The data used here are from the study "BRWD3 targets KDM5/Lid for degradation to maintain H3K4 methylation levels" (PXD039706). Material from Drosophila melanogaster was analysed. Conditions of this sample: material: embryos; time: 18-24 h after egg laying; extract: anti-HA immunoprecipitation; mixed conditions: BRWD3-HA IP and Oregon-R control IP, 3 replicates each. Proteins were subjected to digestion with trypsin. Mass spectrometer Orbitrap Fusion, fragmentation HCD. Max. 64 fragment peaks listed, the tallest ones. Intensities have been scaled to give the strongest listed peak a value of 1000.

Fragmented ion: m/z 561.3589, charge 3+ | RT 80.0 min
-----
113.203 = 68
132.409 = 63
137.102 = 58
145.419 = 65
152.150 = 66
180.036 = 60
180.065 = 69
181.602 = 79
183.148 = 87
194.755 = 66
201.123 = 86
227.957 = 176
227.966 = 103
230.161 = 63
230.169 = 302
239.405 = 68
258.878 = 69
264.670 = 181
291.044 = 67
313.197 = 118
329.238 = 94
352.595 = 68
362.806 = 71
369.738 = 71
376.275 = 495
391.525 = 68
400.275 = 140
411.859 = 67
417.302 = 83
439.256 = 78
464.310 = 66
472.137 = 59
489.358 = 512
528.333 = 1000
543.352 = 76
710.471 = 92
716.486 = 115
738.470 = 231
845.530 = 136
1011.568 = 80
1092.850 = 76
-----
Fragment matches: 376.275 is y1, 489.358 is y2, 716.486 is y4, 845.530 is y5, 329.238 is b1, 400.275 is b2, 528.333 is b3, 738.470 is b5, 710.471 is a5, 439.256 is int PLVE, 230.169 is whole tag
Possible sequences:
#1 (+229.16)-VAQPLVENLLK(+229.16) (confidence 99%)
Chemical formula: C72[13C]8H138N16[15N]2O20
Calculated mass: 1681.0544 Da
Mass error: +0.3 ppm
Intensity explained: 57%
Organism: Drosophila melanogaster
Neutral mass: 1681.055 Da
Peptide ends: one end was not made by the enzyme